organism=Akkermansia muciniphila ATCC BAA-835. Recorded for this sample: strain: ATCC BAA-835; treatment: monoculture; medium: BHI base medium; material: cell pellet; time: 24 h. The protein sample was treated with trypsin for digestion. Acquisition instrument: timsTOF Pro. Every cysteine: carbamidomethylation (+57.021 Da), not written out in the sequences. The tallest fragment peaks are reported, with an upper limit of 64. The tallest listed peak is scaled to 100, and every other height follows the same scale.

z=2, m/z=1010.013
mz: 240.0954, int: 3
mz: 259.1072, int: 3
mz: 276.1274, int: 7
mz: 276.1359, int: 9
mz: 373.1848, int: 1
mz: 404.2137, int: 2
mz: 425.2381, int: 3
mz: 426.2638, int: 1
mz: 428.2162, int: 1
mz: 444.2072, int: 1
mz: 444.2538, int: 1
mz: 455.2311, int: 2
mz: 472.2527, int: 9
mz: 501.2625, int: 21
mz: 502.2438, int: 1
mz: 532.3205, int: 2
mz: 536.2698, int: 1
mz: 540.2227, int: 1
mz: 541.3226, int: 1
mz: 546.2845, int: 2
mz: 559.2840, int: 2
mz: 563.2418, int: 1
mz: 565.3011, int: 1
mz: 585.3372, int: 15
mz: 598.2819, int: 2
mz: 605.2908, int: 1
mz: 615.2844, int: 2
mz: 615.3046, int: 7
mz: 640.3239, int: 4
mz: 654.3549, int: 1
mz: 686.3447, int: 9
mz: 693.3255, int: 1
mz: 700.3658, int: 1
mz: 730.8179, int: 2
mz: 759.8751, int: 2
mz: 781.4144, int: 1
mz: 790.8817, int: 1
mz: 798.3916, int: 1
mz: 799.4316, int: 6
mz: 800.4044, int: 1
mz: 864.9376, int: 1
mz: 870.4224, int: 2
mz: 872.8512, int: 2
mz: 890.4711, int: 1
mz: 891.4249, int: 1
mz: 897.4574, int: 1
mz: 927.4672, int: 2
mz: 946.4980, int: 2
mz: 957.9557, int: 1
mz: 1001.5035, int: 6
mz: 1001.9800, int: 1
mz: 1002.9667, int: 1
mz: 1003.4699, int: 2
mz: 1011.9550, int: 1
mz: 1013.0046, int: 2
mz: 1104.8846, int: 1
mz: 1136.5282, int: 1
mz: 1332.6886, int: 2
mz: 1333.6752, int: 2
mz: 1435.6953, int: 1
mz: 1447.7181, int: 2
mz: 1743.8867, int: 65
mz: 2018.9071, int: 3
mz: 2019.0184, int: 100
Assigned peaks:
| m/z | ion |
|---|---|
| 404.21 | y3+ +QEK |
| 501.26 | y4+ +P |
| 615.30 | y5+ +N |
| 686.34 | y6+ +A |
| 799.43 | y7+ +L |
| 946.50 | y8+ +F |
| 276.14 | b2+ +FQ |
| 373.18 | b3+ +P |
| 472.25 | b4+ +V |
| 585.34 | b5+ +L |
| 700.37 | b6+ +D |
| 1333.68 | b12+ |
| 1743.89 | b16+ |
| 598.28 | y5-NH3+ |
| 781.41 | y7-H2O+ |
| 927.47 | y17-H2O++ |
| 259.11 | b2-NH3+ |
| 455.23 | b4-NH3+ |
| 897.46 | b8-H2O+ |
| 1001.50 | precursor-NH3++ |
| 2019.02 | precursor+ |
| 425.24 | int PVLD |
| 444.21 | int LDSQ |
| 640.32 | int PVLDSQ |
Top candidate: FQPVLDSQSAFLANPQEK
Confidence in the match: high
Mods: none
Calculated mass: 2018.0109 Da
Protein's organism: Akkermansia muciniphila
Measured neutral mass: 2018.011 Da